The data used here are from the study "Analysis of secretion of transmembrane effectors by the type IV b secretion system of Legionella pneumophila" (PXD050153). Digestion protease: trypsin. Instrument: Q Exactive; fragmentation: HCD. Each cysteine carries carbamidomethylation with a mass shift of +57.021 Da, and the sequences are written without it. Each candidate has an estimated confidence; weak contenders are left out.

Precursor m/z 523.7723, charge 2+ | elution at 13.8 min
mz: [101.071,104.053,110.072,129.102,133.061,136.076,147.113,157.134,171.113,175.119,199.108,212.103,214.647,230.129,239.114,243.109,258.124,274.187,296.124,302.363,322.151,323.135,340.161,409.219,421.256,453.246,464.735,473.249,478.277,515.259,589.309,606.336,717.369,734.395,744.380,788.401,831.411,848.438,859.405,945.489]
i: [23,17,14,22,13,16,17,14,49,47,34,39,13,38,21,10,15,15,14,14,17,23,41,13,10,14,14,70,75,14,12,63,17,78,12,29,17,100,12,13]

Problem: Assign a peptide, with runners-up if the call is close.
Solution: TPNQQGFVR - very high, 99%

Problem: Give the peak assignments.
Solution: {"immonium Q": 101.071, "a2": 171.113, "y1": 175.119, "b2": 199.108, "internal-PN": 212.103, "internal-NQ": 243.109, "y2": 274.187, "b3-NH3": 296.124, "internal-PNQ": 340.161, "y3": 421.256, "y8-NH3++": 464.735, "y8++": 473.249, "y4": 478.277, "precursor-NH3++": 515.259, "y5-NH3": 589.309, "y5": 606.336, "y6-NH3": 717.369, "y6": 734.395, "y7-NH3": 831.411, "y7": 848.438, "y8": 945.489}

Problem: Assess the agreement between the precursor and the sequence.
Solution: That is an error of -0.4 ppm, since the calculated m/z is 523.7725.

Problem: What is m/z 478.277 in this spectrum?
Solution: The signal at m/z 478.277 corresponds to y4, namely the last 4 residues (GFVR), charge 1+.

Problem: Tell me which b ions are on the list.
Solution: b2.